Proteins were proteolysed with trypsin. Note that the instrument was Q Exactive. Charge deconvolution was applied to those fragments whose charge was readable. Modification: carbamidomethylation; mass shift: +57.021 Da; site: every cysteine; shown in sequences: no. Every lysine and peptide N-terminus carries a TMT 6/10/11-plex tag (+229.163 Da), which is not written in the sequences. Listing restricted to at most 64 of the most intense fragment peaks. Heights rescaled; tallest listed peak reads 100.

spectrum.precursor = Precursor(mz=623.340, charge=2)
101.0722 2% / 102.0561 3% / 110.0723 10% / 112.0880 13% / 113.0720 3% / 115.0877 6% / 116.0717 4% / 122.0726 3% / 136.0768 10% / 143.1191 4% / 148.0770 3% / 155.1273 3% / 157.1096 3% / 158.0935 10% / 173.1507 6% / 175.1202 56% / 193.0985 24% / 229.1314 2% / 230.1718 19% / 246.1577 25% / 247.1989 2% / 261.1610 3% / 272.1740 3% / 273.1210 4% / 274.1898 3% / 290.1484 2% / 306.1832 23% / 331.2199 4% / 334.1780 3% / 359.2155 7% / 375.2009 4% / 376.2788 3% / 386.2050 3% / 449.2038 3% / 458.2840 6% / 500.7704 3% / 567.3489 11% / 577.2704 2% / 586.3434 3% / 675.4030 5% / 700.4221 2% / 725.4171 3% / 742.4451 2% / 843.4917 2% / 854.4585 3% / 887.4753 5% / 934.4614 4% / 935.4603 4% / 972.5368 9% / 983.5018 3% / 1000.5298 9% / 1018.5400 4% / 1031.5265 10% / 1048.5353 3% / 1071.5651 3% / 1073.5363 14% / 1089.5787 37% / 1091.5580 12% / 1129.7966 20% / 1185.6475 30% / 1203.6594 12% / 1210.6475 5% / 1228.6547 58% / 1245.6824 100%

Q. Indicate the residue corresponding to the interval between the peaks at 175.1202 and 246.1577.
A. The residue matching the gap of 71.0375 is alanine (A), residue mass 71.0371.

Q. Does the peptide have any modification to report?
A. No, nothing to report.

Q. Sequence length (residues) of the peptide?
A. 8 amino acid residues.

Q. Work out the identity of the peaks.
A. imm. Q 101.0722 | imm. E 102.0561 | imm. R-NH3 112.0880 | y1-H2O+ 157.1096 | y1-NH3+ 158.0935 | y1+ 175.1202 | y2-NH3+ 229.1314 | tag ion 230.1718 | y2+ 246.1577 | a1+ 331.2199 | b1+ 359.2155 | y3+ 375.2009 | b2+ 458.2840 | b6++ 500.7704 | b3+ 586.3434 | b4-NH3+ 725.4171 | b4+ 742.4451 | b5-NH3+ 854.4585 | y7+ 887.4753 | a6+ 972.5368 | b6-NH3+ 983.5018 | b6+ 1000.5298 | b7+ 1071.5651 | precursor+ 1245.6824

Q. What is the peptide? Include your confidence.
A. EVQREEAR
How sure: 0.99
Other contenders: none found

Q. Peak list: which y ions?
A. y1, y2, y3 and y7.

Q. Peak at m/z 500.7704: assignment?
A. The ion b6++ accounts for m/z 500.7704: the first 6 residues (EVQREE), charge 2+.

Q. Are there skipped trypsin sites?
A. 1 altogether: after R4.